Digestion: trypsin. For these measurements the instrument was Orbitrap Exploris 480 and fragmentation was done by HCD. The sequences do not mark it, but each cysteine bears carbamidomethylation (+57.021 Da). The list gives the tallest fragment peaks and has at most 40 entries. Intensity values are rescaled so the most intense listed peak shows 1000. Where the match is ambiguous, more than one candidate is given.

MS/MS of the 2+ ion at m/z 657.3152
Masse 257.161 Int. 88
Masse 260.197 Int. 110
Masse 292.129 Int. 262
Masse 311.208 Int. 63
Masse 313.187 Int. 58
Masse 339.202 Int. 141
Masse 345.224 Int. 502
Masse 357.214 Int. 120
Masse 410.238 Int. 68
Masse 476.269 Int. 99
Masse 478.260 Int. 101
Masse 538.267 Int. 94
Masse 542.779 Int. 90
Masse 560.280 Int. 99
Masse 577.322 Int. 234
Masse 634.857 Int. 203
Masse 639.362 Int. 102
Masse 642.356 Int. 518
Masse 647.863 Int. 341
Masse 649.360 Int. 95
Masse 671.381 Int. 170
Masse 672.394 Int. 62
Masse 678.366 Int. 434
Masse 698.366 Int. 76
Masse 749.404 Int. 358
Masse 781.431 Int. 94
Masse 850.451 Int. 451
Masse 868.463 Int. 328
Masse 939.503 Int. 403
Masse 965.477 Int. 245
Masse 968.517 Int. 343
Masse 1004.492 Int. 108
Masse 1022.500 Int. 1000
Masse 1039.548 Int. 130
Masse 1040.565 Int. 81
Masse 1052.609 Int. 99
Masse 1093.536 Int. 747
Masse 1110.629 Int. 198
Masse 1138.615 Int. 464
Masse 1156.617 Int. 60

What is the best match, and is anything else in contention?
{"GYAGDTATTSEIK": "almost certain, 99%"}

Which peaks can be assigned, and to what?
[(260.197, "y2"), (292.129, "b3"), (476.269, "y4"), (538.267, "y11-H2O++"), (577.322, "y5"), (678.366, "y6"), (749.404, "y7"), (850.451, "y8"), (965.477, "y9"), (1004.492, "y10-H2O"), (1022.500, "y10"), (1093.536, "y11")]